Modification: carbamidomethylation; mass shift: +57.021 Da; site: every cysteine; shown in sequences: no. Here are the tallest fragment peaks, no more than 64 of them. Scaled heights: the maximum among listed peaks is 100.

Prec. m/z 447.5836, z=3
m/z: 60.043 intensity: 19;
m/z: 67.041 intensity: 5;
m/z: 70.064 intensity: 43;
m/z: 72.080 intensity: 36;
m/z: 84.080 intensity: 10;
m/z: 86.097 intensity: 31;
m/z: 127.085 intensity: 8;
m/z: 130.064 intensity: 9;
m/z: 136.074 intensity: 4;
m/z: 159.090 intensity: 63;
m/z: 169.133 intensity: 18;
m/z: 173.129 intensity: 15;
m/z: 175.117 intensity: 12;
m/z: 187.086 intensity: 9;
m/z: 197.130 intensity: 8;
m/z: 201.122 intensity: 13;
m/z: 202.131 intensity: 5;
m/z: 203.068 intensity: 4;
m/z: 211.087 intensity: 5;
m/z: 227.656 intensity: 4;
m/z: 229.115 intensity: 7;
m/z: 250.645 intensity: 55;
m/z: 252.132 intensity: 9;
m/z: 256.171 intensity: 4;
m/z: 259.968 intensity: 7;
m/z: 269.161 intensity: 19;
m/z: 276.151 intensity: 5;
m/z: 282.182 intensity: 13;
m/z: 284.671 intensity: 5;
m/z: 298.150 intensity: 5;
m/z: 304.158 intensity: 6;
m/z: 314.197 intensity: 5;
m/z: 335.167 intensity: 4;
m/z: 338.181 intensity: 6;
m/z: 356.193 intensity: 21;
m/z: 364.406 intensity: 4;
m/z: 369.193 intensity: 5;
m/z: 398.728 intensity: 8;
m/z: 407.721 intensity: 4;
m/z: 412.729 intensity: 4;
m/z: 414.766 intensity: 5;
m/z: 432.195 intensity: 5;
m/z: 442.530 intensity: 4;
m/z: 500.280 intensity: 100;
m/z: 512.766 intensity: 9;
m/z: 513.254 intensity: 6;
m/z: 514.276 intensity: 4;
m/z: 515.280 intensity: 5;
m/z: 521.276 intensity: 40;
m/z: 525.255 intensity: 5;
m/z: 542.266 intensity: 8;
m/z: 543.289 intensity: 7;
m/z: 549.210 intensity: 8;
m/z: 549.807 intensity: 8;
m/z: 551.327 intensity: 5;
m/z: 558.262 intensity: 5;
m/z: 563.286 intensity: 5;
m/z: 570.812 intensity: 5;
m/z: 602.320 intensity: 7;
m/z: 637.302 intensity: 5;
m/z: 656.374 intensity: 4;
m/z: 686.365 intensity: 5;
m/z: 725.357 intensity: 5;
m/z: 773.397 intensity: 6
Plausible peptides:
  LSVPK[+43.0058]SWPVER, 90%
Modified residues: carbamylation on K5 | Formula: C61H97N17O17 | Precursor mass error: +3.1 ppm | Explained intensity: 71% | From protein: Small ribosomal subunit protein eS4 (rps4E, I3R7P7) | Neutral mass: 1339.729 Da | Order not shown by the fragments: L1-S2, P4-K5, P8-V9
Assigned peaks: 175.117 [y_1 +R] | 304.158 [y_2 +E] | 500.280 [y_4 +PV] | 250.645 [y_4^2] | 686.365 [y_5 +W] | 773.397 [y_6 +S] | 521.276 [y_8^2 +PK[+43.0058]] | 570.812 [y_9^2 +V] | 201.122 [b_2 +LS] | 284.671 [b_5^2 +VPK[+43.0058]] | 335.167 [y_5-NH3^2] | 512.766 [y_8-NH3^2] | 282.182 [b_3-H2O] | 551.327 [b_5-NH3] | 173.129 [a_2] | 169.133 [int VP-CO] | 197.130 [int VP] | 269.161 [int PK[+43.0058]] | 338.181 [int PK[+43.0058]S-H2O] | 356.193 [int PK[+43.0058]S] | 60.043 [imm. S] | 70.064 [imm. P] | 72.080 [imm. V] | 86.097 [imm. L/I] | 159.090 [imm. W]

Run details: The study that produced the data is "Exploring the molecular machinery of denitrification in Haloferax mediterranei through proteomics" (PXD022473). The sample comes from Haloferax mediterranei ATCC 33500. Conditions of this sample: strain: R-4 (ATCC 33500); material: membrane fraction (detergent micelles); genotype: wild type; treatment: anaerobic with 50 mM nitrate (denitrifying); time: 6 days anaerobic incubation; medium: 20% salt water with 0.5% yeast extract; extract: Triton X-100 solubilised membrane proteins; method: reversed-phase peptide LC, positive ESI QTOF, Auto MS/MS. Enzymatic digestion was performed using trypsin. Which fragmentation method? CID.